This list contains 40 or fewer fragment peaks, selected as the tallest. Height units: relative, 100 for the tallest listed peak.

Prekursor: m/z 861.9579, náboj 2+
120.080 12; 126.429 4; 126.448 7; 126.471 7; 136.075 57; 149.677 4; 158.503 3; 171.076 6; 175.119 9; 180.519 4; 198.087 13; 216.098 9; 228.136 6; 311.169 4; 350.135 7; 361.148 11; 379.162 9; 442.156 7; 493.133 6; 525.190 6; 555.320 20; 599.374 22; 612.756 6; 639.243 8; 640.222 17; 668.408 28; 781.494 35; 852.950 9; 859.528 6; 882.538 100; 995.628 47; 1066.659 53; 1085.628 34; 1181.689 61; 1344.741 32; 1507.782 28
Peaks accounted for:
y8	882.538
y11	1181.689
immonium Y	136.075
y10	1066.659
y9	995.628
y7	781.494
y12	1344.741
y6	668.408
y5	555.320
b5-NH3	640.222
b2-H2O	198.087
b3-H2O	361.148
b3	379.162
y1	175.119
b2	216.098
precursor-H2O 2+	852.950
b5-H2O	639.243
internal YDA	350.135
b4-NH3	525.190
Call: QSYYDALTLIN(-nh3)GLLR
Match probability: 70%
Runners-up: -

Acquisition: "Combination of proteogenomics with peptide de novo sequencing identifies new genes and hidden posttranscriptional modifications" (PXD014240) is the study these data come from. The sample comes from Sordaria macrospora. Sample details: strain: R19027 (wild type); genotype: wild type; genome: PRJNA391581; material: mycelium; time: 7 days; medium: BMM liquid medium; method: trypsin digestion, pH 8. The digesting enzyme was trypsin.